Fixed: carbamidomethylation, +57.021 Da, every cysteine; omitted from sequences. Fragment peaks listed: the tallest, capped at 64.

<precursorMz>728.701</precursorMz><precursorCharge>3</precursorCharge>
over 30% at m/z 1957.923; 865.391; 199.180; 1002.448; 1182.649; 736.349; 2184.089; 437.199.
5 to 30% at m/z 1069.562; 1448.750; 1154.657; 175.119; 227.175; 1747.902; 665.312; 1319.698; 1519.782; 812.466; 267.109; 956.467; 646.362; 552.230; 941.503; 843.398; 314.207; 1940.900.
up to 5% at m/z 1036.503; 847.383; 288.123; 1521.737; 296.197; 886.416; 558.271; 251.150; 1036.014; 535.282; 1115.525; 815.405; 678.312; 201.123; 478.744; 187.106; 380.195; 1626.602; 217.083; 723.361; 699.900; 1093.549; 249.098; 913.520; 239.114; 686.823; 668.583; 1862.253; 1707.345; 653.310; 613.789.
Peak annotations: y1 +R = 175.119, y3 +MM = 437.199, y4 +D = 552.230, y5 +I = 665.312, y6 +A = 736.349, y7 +E = 865.391, y8 +H = 1002.448, y9 +L = 1115.525, y9(2+) = 558.271, y11(2+) +EQ = 686.823, y14(2+) +QRD = 886.416, y16 +SV = 1957.923, y16(3+) = 653.310, y17(2+) +I = 1036.014, b2 +LI = 227.175, b3 +S = 314.207, b7 = 812.466, b8 +E = 941.503, b9 +Q = 1069.562, b9(2+) = 535.282, b10 +L = 1182.649, b11 +H = 1319.698, b12 +E = 1448.750, b13 +A = 1519.782, b15 +ID = 1747.902, y7-H2O = 847.383, y10-NH3(2+) = 613.789, y11-NH3(2+) = 678.312, y16-NH3 = 1940.900, b3-H2O = 296.197, a2 = 199.180, a10 = 1154.657, p = 2184.089, internal SV = 187.106, internal IS = 201.123, internal HE-CO = 239.114, internal HE-H2O = 249.098, internal LH = 251.150, internal HE = 267.109, internal LHE = 380.195
Possible identities:
1) LISVQRDEQLHEAIDMMR, very strong, 99%
Theoretical neutral mass: 2183.0827 Da | Cleavages seen: 14 of 17 | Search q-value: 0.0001 | From protein: Putative transcriptional regulator, XRE family (NVIE_0541, A0A060HGL8) | Species: Nitrososphaera viennensis | Order not fixed by the main ion series: Q5-D7

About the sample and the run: Organism: Nitrososphaera viennensis EN76. The study examines how the soil ammonia-oxidizing archaeon Nitrososphaera viennensis responds to copper limitation induced by the chelator TETA. Transcriptomics compared copper-limited and copper-replete cultures. Proteomics covered only two copper-limited cultures harvested on day 13, with no control proteomes. The sample: strain: EN76; material: cells; treatment: copper limitation (TETA chelator); time: 13 days; extract: TRIzol protein extract. The digestion used trypsin. Run on Q Exactive Plus. Fragment m/z values are singly charged equivalents where a charge could be assigned, and as recorded otherwise.